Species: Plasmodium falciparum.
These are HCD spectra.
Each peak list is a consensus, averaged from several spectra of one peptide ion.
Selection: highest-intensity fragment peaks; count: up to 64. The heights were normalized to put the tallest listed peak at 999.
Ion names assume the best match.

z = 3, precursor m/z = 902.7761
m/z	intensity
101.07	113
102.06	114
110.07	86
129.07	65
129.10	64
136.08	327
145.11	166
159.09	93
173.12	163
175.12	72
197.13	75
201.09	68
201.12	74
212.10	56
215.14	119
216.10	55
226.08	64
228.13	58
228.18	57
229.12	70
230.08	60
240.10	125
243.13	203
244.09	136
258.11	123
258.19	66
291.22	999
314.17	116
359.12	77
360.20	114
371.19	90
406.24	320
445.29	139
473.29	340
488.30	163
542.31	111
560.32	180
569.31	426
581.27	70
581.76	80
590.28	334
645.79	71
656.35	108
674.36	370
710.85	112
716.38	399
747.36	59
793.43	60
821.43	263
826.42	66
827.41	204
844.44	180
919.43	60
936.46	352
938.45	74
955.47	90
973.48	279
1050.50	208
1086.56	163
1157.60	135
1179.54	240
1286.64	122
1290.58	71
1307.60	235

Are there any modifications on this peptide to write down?
Yes. On the peptide: an iTRAQ 4-plex tag on the N-terminus and an iTRAQ 4-plex tag on K20.

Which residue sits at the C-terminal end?
Lysine (K)

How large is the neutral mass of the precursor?
2705.306 Da, the result of (m/z minus 1.00728) times 3.

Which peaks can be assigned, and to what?
y1 = 291.22, y2 = 406.24, y3 = 569.31, y4 = 716.38, y5 = 844.44, y6 = 973.48, y7 = 1086.56, y8 = 1157.60, y9 = 1286.64, b2 = 360.20, b3 = 473.29, b4 = 560.32, b5 = 674.36, b6 = 821.43, b7 = 936.46, b8 = 1050.50, b9 = 1179.54, b10 = 1307.60, y5-H2O = 826.42, y5-NH3 = 827.41, y6-H2O = 955.47, b4-H2O = 542.31, b5-H2O = 656.35, b7-NH3 = 919.43, b10-NH3 = 1290.58, a3 = 445.29, a6 = 793.43, int EA = 201.09, int LS = 201.12, int IE-CO = 215.14, int NE-CO = 216.10, int NE-H2O = 226.08, int NL = 228.13, int DN = 230.08, int EQ-H2O = 240.10, int IE = 243.13, int NE = 244.09, int EQ = 258.11, int IEA = 314.17, int DNE = 359.12, int EQI = 371.19, immonium Q = 101.07, immonium E = 102.06, immonium Y = 136.08, intact tag = 145.11

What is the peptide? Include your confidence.
(+144.10)-TNLSNFDNEQIEALEQFYDK(+144.10) [99%]

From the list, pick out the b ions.
b2, b3, b4, b5, b6, b7, b8, b9 and b10.